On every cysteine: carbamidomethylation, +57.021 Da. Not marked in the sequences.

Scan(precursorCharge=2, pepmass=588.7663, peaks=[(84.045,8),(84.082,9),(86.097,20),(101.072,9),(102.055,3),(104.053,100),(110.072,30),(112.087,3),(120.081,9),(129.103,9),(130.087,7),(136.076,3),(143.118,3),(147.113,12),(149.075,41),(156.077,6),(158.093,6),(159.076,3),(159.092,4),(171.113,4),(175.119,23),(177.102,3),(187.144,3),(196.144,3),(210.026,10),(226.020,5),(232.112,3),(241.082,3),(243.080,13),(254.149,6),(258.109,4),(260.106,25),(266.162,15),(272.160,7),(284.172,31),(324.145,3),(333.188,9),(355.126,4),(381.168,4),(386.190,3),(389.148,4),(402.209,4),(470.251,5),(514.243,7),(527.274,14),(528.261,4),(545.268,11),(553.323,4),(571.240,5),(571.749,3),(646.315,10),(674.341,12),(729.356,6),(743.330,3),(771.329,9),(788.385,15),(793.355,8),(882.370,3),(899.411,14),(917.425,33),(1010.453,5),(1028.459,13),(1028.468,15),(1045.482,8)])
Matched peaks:
84.045 imm(E-18)
84.082 imm(K-17)
101.072 imm(Q)
102.055 imm(E)
104.053 imm(M)
110.072 imm(H)
120.081 imm(F)
129.103 y1-18
130.087 y1-17
147.113 y1
159.092 imm(W)
232.112 a2
243.080 b2-17
258.109 int. QE
260.106 b2
266.162 y2-18
284.172 y2
324.145 int. WH
381.168 int. GWH
389.148 b3
470.251 y3
514.243 y8-18^2
527.274 y4
674.341 y5
788.385 y6
899.411 y7-18
917.425 y7
1028.459 y8-17
1045.482 y8
Candidates:
* MQENFGWHK [0.99]
Mods: none; Formula: C53H73N15O14S; Calculated monoisotopic mass: 1175.5182 Da; Mass error: -0.1 ppm; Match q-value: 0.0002; From protein: Bacterioferritin (bfr, A0ABY3Z9L6); Residues: 31-39; Residues whose order the peaks leave open: none

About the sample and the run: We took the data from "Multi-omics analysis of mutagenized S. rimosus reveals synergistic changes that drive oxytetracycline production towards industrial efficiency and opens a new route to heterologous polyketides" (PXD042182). Species sampled: Streptomyces rimosus subsp. rimosus. The enzyme used for digestion was trypsin. Analysis was carried out on Q Exactive HF. Peaks come from MaxQuant's processed lists, in which most multiply charged fragments are given as 1+.